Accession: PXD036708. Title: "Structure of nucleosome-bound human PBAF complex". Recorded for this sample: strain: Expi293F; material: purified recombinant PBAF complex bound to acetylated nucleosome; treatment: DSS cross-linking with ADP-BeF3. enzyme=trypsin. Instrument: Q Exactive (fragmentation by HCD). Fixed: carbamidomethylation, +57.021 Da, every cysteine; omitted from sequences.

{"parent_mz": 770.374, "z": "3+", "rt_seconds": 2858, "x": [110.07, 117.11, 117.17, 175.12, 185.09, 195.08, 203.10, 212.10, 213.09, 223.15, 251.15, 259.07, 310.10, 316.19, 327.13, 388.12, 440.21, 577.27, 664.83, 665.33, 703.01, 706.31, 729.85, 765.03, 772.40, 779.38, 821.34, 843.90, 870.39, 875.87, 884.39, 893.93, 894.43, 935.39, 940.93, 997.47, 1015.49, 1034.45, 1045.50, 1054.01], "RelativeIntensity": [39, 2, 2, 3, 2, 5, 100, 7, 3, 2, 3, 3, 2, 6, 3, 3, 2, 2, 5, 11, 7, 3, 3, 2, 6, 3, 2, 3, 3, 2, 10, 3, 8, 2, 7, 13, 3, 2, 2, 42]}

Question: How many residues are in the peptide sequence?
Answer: A total of 20 residues.

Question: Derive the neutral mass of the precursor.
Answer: 2308.100 Da = 3 × (m/z − 1.00728).

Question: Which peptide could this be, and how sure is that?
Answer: NPDLHEDNVTEQTHHIIIPS
Est. probability: 99%

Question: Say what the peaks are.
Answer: 110.07 (immonium H), 185.09 (y2-H2O), 195.08 (b2-NH3), 203.10 (y2), 212.10 (b2), 213.09 (internal PD), 223.15 (internal LH-CO), 251.15 (internal LH), 310.10 (b3-NH3), 316.19 (y3), 327.13 (b3), 440.21 (b4), 577.27 (b5), 706.31 (b6), 821.34 (b7), 875.87 (b15-NH3^2+), 884.39 (b15^2+), 935.39 (b8), 940.93 (b16^2+), 997.47 (b17^2+), 1034.45 (b9), 1045.50 (b18-NH3^2+), 1054.01 (b18^2+)